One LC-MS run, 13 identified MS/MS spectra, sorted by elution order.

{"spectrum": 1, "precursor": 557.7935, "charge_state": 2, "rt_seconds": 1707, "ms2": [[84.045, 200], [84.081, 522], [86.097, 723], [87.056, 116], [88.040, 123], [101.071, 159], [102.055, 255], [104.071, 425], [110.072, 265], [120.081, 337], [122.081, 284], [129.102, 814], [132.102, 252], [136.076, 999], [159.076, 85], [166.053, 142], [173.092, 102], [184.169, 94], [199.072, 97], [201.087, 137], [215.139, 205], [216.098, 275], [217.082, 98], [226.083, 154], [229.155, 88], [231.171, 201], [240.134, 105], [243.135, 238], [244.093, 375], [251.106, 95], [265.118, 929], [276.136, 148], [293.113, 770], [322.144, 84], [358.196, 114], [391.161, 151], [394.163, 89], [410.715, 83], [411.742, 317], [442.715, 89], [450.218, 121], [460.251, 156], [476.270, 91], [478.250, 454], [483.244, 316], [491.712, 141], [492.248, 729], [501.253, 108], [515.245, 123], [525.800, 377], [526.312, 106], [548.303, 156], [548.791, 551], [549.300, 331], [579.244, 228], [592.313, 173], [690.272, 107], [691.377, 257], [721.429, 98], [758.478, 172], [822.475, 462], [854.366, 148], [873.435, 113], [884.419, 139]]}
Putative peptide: YETSKM(ox)KVL, confident, 99%
Molecular formula: C49H83N11O16S | Cleavages seen: 5 of 8 | Protein: Melanoma-associated antigen D2 (MAGED2, Q9UNF1) | Protein positions: 449-457 | Organism: Homo sapiens
Annotation:
ion	m/z
y1+	132.102
y2+	231.171
y6+	721.429
y7+	822.475
y7++	411.742
y8++	476.270
b2+	293.113
b3+	394.163
b7+	884.419
b7++	442.715
b8++	492.248
y7-CH4SO+	758.478
b8-H2O++	483.244
a2+	265.118
p-CH4SO++	525.800
p-H2O++	548.791
internal-KM(ox)	276.136
imm E-H2O	84.045
imm K-NH3	84.081
imm L/I	86.097
imm E	102.055
imm Y	136.076

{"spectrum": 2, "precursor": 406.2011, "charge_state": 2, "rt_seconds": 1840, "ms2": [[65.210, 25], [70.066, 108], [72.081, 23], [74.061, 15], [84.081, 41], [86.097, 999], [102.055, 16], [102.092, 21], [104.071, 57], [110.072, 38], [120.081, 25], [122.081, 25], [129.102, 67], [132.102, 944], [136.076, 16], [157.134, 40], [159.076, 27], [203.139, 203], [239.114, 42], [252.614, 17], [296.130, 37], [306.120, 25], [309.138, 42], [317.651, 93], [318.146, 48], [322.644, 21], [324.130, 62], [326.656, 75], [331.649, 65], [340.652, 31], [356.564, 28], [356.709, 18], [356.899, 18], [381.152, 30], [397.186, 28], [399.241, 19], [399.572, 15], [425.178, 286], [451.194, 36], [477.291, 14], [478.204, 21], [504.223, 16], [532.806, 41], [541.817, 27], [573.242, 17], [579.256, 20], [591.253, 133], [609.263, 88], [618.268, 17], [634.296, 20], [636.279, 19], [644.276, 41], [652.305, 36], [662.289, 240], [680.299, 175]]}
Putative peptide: GEHTPSAL, fairly confident, 95%
Molecular formula: C34H54N10O13 | Cleavages seen: 4 of 7 | Protein: Fructose-bisphosphate aldolase A (ALDOA, P04075) | Protein positions: 155-162 | Organism: Homo sapiens
Annotation:
ion	m/z
y1+	132.102
y2+	203.139
b3+	324.130
b4+	425.178
b6+	609.263
b7+	680.299
b7++	340.652
b3-H2O+	306.120
b5-H2O+	504.223
b5-H2O++	252.614
b6-H2O+	591.253
b7-H2O+	662.289
b7-H2O++	331.649
a2+	159.076
a4+	397.186
a7+	652.305
internal-HT	239.114
imm P	70.066
imm T	74.061
imm L/I	86.097
imm E	102.055
imm H	110.072

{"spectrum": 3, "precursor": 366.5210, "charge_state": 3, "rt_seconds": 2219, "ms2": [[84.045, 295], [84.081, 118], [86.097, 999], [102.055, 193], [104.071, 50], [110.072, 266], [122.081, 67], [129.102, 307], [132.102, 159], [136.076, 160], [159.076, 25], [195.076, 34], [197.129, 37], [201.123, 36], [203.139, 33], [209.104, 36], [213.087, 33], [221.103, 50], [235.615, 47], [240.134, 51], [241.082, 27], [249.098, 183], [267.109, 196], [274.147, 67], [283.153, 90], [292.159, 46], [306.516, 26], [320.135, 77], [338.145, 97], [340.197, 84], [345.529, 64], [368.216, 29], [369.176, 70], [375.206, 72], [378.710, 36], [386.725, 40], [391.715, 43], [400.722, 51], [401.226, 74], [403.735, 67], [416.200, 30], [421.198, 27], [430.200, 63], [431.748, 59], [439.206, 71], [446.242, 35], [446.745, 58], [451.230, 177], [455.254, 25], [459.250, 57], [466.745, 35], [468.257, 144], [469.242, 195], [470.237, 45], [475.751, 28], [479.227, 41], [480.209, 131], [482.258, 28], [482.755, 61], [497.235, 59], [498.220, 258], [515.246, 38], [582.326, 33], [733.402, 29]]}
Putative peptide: EEKEIEHAL, confident, 99%
Molecular formula: C47H76N12O18 | Cleavages seen: 5 of 8 | Protein: Cell division control protein 6 homolog (CDC6, Q99741) | Protein positions: 537-545 | Organism: Homo sapiens
Annotation:
ion	m/z
y1+	132.102
y2+	203.139
y3+	340.197
y4+	469.242
y5+	582.326
y4-H2O+	451.230
y8-H2O++	475.751
b2-H2O+	241.082
b3-H2O+	369.176
b4-H2O+	498.220
b7-H2O++	439.206
a1+	102.055
internal-HA	209.104
internal-EH-H2O	249.098
internal-EH	267.109
internal-EHA-H2O	320.135
internal-EHA	338.145
imm E-H2O	84.045
imm K-NH3	84.081
imm L/I	86.097
imm H	110.072

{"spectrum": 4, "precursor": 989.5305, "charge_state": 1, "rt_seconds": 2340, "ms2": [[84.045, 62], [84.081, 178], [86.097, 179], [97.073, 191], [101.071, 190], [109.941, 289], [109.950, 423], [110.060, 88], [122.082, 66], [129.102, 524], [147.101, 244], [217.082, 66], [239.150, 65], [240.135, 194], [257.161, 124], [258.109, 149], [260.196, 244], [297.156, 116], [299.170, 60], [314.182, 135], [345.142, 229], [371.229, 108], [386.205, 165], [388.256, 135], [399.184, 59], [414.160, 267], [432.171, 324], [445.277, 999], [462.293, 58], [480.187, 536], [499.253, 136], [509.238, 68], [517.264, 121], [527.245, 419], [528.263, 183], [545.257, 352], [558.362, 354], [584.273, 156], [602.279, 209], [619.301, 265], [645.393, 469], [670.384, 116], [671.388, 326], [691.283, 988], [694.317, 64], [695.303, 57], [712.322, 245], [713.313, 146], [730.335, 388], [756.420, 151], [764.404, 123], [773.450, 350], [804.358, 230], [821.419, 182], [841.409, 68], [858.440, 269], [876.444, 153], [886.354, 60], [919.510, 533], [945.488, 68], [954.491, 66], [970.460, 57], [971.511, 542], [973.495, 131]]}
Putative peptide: SEQSLGQKL, confident, 99%
Molecular formula: C41H72N12O16 | Cleavages seen: 7 of 8 | Protein: DNA replication licensing factor MCM4 (MCM4, P33991) | Protein positions: 142-150 | Organism: Homo sapiens
Annotation:
ion	m/z
y2+	260.196
y3+	388.256
y4+	445.277
y5+	558.362
y6+	645.393
y7+	773.450
b2+	217.082
b3+	345.142
b4+	432.171
b5+	545.257
b6+	602.279
b7+	730.335
b8+	858.440
y7-NH3+	756.420
b4-H2O+	414.160
b5-H2O+	527.245
b6-H2O+	584.273
b7-H2O+	712.322
b7-NH3+	713.313
b8-NH3+	841.409
a5+	517.264
p-H2O+	971.511
internal-QK	257.161
internal-EQ	258.109
internal-LGQ	299.170
internal-GQK	314.182
internal-QSLG	386.205
imm E-H2O	84.045
imm K-NH3	84.081
imm L/I	86.097
imm Q	101.071

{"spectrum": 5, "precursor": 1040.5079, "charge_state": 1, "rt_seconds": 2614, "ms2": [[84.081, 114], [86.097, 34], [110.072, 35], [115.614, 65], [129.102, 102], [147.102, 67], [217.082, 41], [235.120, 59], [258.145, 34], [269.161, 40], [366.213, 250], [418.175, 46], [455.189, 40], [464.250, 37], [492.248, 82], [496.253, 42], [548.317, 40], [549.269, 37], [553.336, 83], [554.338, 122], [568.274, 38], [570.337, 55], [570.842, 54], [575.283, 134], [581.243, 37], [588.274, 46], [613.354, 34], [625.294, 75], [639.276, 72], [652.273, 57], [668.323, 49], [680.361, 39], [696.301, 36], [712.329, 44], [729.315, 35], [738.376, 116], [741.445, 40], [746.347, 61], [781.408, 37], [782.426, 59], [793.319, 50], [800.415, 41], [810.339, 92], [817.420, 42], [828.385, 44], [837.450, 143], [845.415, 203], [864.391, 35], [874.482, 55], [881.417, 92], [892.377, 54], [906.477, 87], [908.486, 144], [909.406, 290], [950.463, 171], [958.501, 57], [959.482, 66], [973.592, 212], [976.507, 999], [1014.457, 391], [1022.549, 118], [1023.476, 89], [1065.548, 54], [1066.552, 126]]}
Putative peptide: KEAYM(ox)GNVL, fairly confident, 90%
Molecular formula: C45H73N11O15S | Cleavages seen: 7 of 8 | Protein: Acetyl-CoA acetyltransferase, mitochondrial (ACAT1, P24752) | Protein positions: 87-95 | Organism: Homo sapiens
Annotation:
ion	m/z
y5+	549.269
y6+	712.329
b2+	258.145
b4+	492.248
b5+	639.276
b6+	696.301
b7+	810.339
b8+	909.406
b5-CH4SO+	575.283
b7-CH4SO+	746.347
b7-NH3+	793.319
b8-CH4SO+	845.415
b8-NH3+	892.377
a4+	464.250
a8+	881.417
p-CH4SO+	976.507
p-NH3+	1023.476
imm K-NH3	84.081
imm L/I	86.097

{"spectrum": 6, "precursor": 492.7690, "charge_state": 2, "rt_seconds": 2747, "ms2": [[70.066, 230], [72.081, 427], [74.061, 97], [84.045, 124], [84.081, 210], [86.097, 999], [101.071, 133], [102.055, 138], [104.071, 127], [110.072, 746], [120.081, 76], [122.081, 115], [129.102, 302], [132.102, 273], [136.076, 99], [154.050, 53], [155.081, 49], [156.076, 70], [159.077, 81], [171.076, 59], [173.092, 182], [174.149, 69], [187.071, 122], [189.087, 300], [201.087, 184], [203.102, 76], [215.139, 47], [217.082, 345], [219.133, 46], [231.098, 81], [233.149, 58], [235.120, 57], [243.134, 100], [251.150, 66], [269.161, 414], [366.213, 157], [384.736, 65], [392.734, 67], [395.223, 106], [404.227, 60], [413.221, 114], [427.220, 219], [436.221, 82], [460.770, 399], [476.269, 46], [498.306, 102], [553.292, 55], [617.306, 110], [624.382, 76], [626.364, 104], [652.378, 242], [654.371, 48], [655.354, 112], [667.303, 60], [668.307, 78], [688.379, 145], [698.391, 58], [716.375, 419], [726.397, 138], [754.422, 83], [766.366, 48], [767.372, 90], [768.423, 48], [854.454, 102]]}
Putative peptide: RELM(ox)AVHL, fairly confident, 90%
Molecular formula: C42H73N13O12S | Cleavages seen: 3 of 7 | Protein: Proline-rich nuclear receptor coactivator 1 (PNRC1, Q12796) | Protein positions: 312-319 | Organism: Homo sapiens
Annotation:
ion	m/z
y1+	132.102
y2+	269.161
b5+	617.306
b6+	716.375
b7++	427.220
y2-H2O+	251.150
b6-CH4SO+	652.378
a6+	688.379
p-CH4SO++	460.770
imm V	72.081
imm E-H2O	84.045
imm L/I	86.097
imm E	102.055
imm H	110.072

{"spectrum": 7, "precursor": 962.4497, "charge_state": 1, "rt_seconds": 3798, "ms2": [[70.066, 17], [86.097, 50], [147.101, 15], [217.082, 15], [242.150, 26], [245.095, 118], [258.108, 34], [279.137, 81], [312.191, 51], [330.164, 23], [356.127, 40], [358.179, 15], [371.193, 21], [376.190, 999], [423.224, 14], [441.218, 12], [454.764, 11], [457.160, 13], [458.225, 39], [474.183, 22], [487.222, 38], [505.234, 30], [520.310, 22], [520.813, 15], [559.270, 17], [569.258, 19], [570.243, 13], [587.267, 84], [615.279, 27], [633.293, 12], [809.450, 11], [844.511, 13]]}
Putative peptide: TDIQEPM(ox)L, confident, 99%
Molecular formula: C40H67N9O16S | Cleavages seen: 5 of 7
Annotation:
ion	m/z
y2+	279.137
y3+	376.190
y4+	505.234
y5+	633.293
b2+	217.082
b3+	330.164
b4+	458.225
b5+	587.267
y3-CH4SO+	312.191
y3-H2O+	358.179
y4-H2O+	487.222
y5-H2O+	615.279
b5-H2O+	569.258
b5-NH3+	570.243
a5+	559.270
internal-IQ	242.150
internal-PM(ox)	245.095
internal-QE	258.108
internal-IQE	371.193
imm P	70.066
imm L/I	86.097

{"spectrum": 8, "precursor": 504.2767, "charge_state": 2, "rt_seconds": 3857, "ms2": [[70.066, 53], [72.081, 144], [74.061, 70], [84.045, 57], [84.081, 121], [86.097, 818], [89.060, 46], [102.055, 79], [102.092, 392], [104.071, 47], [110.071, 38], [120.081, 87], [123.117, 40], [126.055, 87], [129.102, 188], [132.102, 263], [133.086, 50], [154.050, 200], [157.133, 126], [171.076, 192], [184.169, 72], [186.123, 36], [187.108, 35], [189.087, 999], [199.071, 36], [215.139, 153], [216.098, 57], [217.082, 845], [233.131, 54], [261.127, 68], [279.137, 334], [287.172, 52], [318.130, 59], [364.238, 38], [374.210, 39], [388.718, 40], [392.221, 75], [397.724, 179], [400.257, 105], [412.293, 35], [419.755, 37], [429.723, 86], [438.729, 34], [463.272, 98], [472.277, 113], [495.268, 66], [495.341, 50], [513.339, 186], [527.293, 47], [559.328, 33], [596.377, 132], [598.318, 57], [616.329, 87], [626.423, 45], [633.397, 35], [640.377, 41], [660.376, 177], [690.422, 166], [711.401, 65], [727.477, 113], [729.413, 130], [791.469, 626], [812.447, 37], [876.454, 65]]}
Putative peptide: SETGKLIM(ox)L, confident, 99%
Molecular formula: C43H78N10O15S | Cleavages seen: 6 of 8 | Protein: Zinc finger protein 280C (ZNF280C, Q8ND82) | Protein positions: 285-293 | Organism: Homo sapiens
Annotation:
ion	m/z
y1+	132.102
y2+	279.137
y3+	392.221
y5+	633.397
y6+	690.422
y7+	791.469
b2+	217.082
b3+	318.130
b6+	616.329
b7+	729.413
b8+	876.454
b8++	438.729
y2-CH4SO+	215.139
y2-H2O+	261.127
y3-H2O+	374.210
y6-CH4SO+	626.423
b2-H2O+	199.071
b6-H2O+	598.318
b7-H2O+	711.401
b8-CH4SO+	812.447
b8-H2O++	429.723
a2+	189.087
p-CH4SO++	472.277
p-H2O++	495.268
internal-GK	186.123
internal-TGK	287.172
internal-TGKL	400.257
internal-GKLI	412.293
imm T	74.061
imm E-H2O	84.045
imm K-NH3	84.081
imm L/I	86.097
imm E	102.055

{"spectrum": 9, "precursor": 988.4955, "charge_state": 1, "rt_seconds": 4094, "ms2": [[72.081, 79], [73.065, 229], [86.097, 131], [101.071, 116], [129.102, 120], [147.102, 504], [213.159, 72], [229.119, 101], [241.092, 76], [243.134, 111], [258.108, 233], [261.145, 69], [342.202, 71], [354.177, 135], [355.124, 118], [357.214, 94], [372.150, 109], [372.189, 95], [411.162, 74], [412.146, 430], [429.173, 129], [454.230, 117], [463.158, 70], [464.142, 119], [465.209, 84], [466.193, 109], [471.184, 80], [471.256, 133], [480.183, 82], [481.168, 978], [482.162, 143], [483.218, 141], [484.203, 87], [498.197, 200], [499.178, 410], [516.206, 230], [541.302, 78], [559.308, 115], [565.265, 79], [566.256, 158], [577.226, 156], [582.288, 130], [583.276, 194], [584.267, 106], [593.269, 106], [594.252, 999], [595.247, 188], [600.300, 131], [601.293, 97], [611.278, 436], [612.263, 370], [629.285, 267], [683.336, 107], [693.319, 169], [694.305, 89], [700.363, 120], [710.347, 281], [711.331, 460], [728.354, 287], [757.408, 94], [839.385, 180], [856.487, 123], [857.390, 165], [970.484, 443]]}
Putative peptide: QENGSLVEI, confident, 99%
Molecular formula: C41H69N11O17 | Cleavages seen: 7 of 8 | Protein: Large ribosomal subunit protein uL6 (RPL9, P32969) | Protein positions: 106-114 | Organism: Homo sapiens
Annotation:
ion	m/z
y2+	261.145
b2+	258.108
b3+	372.150
b4+	429.173
b5+	516.206
b6+	629.285
b7+	728.354
b8+	857.390
y2-H2O+	243.134
y3-H2O+	342.202
b4-H2O+	411.162
b4-NH3+	412.146
b5-H2O+	498.197
b5-NH3+	499.178
b6-H2O+	611.278
b6-NH3+	612.263
b7-H2O+	710.347
b7-NH3+	711.331
b8-H2O+	839.385
a1+	101.071
a6+	601.293
a7+	700.363
p-H2O+	970.484
internal-LV	213.159
internal-VE	229.119
internal-GSLV	357.214
internal-NGSL	372.189
imm V	72.081
imm L/I	86.097

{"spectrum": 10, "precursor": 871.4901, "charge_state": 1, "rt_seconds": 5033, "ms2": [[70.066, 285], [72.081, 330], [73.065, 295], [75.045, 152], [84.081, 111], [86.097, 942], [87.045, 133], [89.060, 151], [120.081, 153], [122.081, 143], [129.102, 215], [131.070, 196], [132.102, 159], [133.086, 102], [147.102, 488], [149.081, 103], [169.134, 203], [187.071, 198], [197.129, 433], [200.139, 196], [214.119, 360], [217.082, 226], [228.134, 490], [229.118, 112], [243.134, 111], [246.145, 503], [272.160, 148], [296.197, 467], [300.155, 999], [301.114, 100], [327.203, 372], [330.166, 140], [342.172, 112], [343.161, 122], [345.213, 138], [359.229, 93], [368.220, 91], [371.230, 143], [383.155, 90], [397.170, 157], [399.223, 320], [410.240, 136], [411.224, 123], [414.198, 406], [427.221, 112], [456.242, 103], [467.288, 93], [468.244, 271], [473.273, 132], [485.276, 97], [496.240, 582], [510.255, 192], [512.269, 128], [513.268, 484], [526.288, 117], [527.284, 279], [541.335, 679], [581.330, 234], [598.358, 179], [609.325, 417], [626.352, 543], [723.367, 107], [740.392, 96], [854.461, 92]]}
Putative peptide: GEIVNINL, confident, 99%
Molecular formula: C38H66N10O13 | Cleavages seen: 6 of 7 | Protein: RNA-binding motif protein, X-linked 2 (RBMX2, Q9Y388) | Protein positions: 60-67 | Organism: Homo sapiens
Annotation:
ion	m/z
y1+	132.102
y2+	246.145
y3+	359.229
y4+	473.273
b2+	187.071
b3+	300.155
b4+	399.223
b5+	513.268
b6+	626.352
b7+	740.392
y2-H2O+	228.134
y4-NH3+	456.242
b5-NH3+	496.240
b6-NH3+	609.325
b7-NH3+	723.367
a3+	272.160
a4+	371.230
a6+	598.358
p-NH3+	854.461
internal-IVN	327.203
imm V	72.081
imm L/I	86.097

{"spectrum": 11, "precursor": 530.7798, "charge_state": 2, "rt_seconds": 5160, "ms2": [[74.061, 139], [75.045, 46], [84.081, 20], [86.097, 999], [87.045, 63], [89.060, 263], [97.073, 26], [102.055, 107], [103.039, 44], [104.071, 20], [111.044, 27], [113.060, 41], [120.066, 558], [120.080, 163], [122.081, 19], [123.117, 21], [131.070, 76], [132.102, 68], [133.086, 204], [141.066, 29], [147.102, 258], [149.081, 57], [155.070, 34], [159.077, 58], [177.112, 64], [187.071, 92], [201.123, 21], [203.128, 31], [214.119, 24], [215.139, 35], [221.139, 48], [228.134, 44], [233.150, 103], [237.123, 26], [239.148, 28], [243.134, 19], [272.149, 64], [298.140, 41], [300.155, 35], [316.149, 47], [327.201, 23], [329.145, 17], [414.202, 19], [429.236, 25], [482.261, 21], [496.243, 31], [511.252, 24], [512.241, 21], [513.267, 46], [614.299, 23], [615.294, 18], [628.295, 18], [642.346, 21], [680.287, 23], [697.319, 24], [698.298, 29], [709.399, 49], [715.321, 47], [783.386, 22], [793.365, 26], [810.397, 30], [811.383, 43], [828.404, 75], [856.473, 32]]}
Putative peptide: GELNVDSLIT, confident, 99%
Molecular formula: C45H77N11O18 | Cleavages seen: 8 of 9 | Protein: Serine/threonine-protein phosphatase PP1-beta catalytic subunit (PPP1CB, P62140) | Protein positions: 4-13 | Organism: Homo sapiens
Annotation:
ion	m/z
y1+	120.066
y2+	233.150
b2+	187.071
b3+	300.155
b4+	414.202
b5+	513.267
b6+	628.295
b7+	715.321
b8+	828.404
y1-H2O+	102.055
y2-H2O+	215.139
y8-H2O+	856.473
b5-NH3+	496.243
b7-H2O+	697.319
b7-NH3+	698.298
b8-H2O+	810.397
b8-NH3+	811.383
a2+	159.077
internal-SL	201.123
internal-NV	214.119
internal-LN	228.134
internal-EL	243.134
internal-DSL-H2O	298.140
internal-DSL	316.149
internal-LNV	327.201
internal-NVD	329.145
internal-DSLI	429.236
imm T	74.061
imm L/I	86.097

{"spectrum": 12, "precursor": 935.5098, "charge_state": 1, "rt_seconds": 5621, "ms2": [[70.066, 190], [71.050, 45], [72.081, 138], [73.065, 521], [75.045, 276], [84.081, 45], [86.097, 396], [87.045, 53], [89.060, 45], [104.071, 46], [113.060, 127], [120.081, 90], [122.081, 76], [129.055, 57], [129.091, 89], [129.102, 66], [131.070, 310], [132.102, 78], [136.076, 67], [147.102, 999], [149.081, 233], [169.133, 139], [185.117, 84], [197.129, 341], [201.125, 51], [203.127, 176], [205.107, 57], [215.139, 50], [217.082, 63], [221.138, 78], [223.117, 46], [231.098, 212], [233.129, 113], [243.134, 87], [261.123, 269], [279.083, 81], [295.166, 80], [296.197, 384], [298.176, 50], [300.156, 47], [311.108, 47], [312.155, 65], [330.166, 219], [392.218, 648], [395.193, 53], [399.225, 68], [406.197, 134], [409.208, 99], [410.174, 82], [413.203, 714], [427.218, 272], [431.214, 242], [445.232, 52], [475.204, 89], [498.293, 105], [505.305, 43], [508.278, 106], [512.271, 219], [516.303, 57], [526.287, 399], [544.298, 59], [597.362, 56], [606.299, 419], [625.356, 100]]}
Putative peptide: TEVTIPYL, confident, 98%
Molecular formula: C44H70N8O14 | Cleavages seen: 6 of 7 | Protein: Toll-like receptor 7 (TLR7, Q9NYK1) | Protein positions: 801-808 | Organism: Homo sapiens
Annotation:
ion	m/z
y1+	132.102
y2+	295.166
y3+	392.218
y4+	505.305
b2+	231.098
b3+	330.166
b4+	431.214
b5+	544.298
b4-H2O+	413.203
b5-H2O+	526.287
a5+	516.303
imm P	70.066
imm V	72.081
imm L/I	86.097
imm Y	136.076

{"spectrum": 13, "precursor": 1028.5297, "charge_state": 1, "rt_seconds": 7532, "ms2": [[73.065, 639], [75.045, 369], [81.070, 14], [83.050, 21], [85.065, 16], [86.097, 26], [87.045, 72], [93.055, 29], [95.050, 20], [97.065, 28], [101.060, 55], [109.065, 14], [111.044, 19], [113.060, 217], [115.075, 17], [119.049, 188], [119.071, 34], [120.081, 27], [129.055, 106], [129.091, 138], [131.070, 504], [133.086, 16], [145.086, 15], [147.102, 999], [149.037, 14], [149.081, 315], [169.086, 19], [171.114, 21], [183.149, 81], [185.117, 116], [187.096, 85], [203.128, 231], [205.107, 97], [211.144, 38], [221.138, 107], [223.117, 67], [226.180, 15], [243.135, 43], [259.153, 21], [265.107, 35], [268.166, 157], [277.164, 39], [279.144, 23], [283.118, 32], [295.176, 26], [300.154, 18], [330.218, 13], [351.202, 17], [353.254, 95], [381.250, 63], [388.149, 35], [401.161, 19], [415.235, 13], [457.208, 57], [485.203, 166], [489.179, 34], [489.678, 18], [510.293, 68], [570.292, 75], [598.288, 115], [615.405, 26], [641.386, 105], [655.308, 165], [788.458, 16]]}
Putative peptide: (pyro)-QEFPLGIEL, fairly confident, 90%
Molecular formula: C49H73N9O15 | Cleavages seen: 5 of 8 | Protein: Ankyrin repeat domain-containing protein 13C (ANKRD13C, Q8N6S4) | Protein positions: 457-465 | Organism: Homo sapiens
Annotation:
ion	m/z
y6+	641.386
y7+	788.458
b3+	388.149
b4+	485.203
b5+	598.288
b6+	655.308
y2-H2O+	243.135
a4+	457.208
a5+	570.292
imm L/I	86.097
imm F	120.081

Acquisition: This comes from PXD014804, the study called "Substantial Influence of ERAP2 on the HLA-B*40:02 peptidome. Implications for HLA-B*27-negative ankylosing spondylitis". Biological source: Homo sapiens. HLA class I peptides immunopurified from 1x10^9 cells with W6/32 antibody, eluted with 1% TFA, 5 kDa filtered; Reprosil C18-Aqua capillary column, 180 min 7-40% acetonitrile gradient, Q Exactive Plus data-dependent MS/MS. No protease step here; the peptides were measured undigested. Ions fragmented via HCD.